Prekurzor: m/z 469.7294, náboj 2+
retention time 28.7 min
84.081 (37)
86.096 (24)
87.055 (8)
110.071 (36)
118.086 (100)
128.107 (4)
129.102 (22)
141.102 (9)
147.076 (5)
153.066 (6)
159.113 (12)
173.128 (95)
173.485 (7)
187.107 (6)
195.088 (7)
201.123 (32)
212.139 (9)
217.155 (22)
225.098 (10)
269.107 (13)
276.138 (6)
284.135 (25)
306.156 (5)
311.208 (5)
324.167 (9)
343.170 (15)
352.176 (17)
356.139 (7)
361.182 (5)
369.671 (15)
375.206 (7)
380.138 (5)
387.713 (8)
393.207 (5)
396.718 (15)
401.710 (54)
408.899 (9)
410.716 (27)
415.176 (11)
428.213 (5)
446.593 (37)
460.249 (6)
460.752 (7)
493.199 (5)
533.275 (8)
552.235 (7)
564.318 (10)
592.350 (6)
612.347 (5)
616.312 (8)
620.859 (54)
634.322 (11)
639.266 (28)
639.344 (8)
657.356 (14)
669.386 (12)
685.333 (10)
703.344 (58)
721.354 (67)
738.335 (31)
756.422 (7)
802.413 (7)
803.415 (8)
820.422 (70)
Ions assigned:
immonium L/I	86.096
immonium H	110.071
y2	147.076
a2	173.128
b2	201.123
y3	284.135
int VSH-18	306.156
int VSH	324.167
int SHM	356.139
y7^2	369.671
y4	415.176
int SHMH	493.199
y5	552.235
y6	639.266
y7	738.335
Likeliest peptide: SLVSHMHGA
How sure: 99%
Modified residues: none
Elemental formula: C39H63N13O12S
Monoisotopic mass: 937.4440 Da
Cleavages seen: 6 of 8
Source protein: Cytoplasmic dynein 2 heavy chain 1 (DYNC2H1, Q8NCM8)
Position in protein: 2666-2674
Measured neutral mass: 937.444 Da
Apparently also in the isolation window: KM(ox)VGTTSVV/2 at m/z 469.26, with y1 118.086, y2 217.155, b2 276.138, b3 375.206, b5 533.275, b6 634.322, b7 721.354, b8 820.422

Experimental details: The analysed material came from Homo sapiens. No enzymatic digestion preceded the measurement of these peptides. Instrument used: Orbitrap Fusion. Fragmentation used: HCD.